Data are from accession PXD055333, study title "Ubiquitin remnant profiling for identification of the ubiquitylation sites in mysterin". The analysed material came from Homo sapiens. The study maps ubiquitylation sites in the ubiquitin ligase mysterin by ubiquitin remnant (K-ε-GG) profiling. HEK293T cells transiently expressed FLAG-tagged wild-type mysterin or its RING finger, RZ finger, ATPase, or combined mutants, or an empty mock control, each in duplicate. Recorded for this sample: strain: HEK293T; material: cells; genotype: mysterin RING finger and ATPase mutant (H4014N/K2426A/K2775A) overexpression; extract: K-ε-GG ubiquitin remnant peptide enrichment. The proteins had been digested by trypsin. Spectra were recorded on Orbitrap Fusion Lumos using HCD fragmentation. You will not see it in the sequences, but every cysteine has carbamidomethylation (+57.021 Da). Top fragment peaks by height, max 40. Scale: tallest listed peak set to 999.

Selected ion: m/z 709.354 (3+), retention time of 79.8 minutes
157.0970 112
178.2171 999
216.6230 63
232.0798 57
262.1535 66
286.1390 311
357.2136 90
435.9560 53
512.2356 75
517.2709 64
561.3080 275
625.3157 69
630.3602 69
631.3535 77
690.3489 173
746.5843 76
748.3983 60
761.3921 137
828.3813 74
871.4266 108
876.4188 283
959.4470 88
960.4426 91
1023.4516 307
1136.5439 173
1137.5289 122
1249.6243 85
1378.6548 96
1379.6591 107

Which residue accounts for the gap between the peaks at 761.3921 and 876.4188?
gap=115.0267; residue=aspartate (D); residue mass=115.0269

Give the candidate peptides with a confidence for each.
VGEVTYVELLM[Oxidation]DAEGK[GG]SR
Estimated confidence: confident

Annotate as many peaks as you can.
286.14,b3
1023.45,y8
876.42,y7
561.31,y4
1136.54,y9
690.35,y5
761.39,y6
157.10,b2
871.43,y14(2+)
1379.66,y11+i
1378.65,y11
1249.62,y10
512.24,y8(2+)
625.32,y10(2+)
262.15,y2
748.40,b7

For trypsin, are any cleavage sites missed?
None present.

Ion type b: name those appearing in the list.
b2, b3 and b7.

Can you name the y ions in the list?
y2, y4, y5, y6, y7, y8, y9, y10, y11 and y14.